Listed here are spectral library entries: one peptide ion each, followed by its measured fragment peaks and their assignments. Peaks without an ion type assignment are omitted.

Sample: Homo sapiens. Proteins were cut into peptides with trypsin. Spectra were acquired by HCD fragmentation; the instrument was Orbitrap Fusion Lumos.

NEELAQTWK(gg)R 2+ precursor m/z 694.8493
175.118	278	y1
244.093	592	b2
373.136	490	b3
486.221	235	b4
704.383	658	y4
832.443	793	y5
903.479	999	y6
1016.559	883	y7
Confidence in the match: 0.99